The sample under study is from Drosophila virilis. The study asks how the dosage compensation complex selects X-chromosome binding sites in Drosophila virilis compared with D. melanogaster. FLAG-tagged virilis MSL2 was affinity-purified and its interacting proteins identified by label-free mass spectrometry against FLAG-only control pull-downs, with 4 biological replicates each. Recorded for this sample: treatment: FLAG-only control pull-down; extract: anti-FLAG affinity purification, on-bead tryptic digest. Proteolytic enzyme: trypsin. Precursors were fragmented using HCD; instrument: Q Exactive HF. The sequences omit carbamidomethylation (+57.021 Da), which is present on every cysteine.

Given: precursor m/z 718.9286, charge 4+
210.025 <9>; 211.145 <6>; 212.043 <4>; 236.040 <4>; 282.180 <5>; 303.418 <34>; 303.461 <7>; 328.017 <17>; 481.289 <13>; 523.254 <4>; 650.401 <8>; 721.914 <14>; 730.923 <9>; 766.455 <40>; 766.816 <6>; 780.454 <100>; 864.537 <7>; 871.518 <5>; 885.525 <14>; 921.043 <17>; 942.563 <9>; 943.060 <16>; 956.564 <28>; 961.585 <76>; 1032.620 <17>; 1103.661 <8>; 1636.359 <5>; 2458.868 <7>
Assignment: LQRPSKPRLEAPSVPLAAPTLSLFKR 0.90
Chemical formula: C131H222N38O34; Theoretical neutral mass: 2871.6811 Da; Source protein: Exosome complex component 10 homolog (Dvir\GJ23053, B4M173); Protein positions: 622-647; Organism: Drosophila virilis; Observed mass: 2871.685 Da
Annotated peaks:
  650.401 y5
  864.537 y7
  961.585 y8
  1032.620 y9
  1103.661 y10
  730.923 b13^2
  780.454 b14^2
  885.525 b16^2
  921.043 b17^2
  956.564 b18^2
  721.914 b13-18^2
  211.145 internal-PL
  282.180 internal-PLA